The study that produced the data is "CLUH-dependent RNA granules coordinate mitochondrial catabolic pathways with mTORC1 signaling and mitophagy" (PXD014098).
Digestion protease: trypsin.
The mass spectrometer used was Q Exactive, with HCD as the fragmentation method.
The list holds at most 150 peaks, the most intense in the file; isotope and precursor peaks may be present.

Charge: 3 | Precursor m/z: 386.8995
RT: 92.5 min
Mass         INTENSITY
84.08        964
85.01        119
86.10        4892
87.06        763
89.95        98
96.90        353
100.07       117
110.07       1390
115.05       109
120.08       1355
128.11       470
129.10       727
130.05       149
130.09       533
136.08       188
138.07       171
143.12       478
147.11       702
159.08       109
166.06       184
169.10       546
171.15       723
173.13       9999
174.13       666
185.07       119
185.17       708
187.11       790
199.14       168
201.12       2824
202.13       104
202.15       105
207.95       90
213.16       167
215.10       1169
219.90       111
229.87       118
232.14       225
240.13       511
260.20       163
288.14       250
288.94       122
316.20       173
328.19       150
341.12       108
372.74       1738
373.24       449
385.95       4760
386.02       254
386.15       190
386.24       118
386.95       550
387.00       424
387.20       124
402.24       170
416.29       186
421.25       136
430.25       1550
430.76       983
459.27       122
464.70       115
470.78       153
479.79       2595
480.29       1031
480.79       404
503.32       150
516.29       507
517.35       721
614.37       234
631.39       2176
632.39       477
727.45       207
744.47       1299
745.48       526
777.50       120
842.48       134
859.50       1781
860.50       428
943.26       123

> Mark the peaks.
84.08 -> imm. K-17, 86.10 -> imm. L/I, 87.06 -> imm. N, 129.10 -> y1-18, 130.09 -> y1-17, 147.11 -> y1, 173.13 -> a2, 174.13 -> a2 iso1, 185.17 -> LV-28 internal, 187.11 -> VD-28 internal, 201.12 -> b2, 202.13 -> b2 iso1, 213.16 -> LV internal, 215.10 -> VD internal, 260.20 -> y2, 316.20 -> y5^2, 328.19 -> LVD internal, 372.74 -> y6^2, 373.24 -> y6^2 iso1, 416.29 -> y3, 421.25 -> y7-18^2, 430.25 -> y7^2, 430.76 -> y7^2 iso1, 470.78 -> y8-18^2, 479.79 -> y8^2, 480.29 -> y8^2 iso1, 480.79 -> y8^2 iso2, 517.35 -> y4, 614.37 -> y5-17, 631.39 -> y5, 632.39 -> y5 iso1, 727.45 -> y6-17, 744.47 -> y6, 745.48 -> y6 iso1, 842.48 -> y7-17, 859.50 -> y7, 860.50 -> y7 iso1

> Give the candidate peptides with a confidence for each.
{"SLVDLNTRLK": "99%"}

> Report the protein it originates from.
Mitochondrial amidoxime reducing component 2 (Mtarc2, Q922Q1), residues 221 to 230.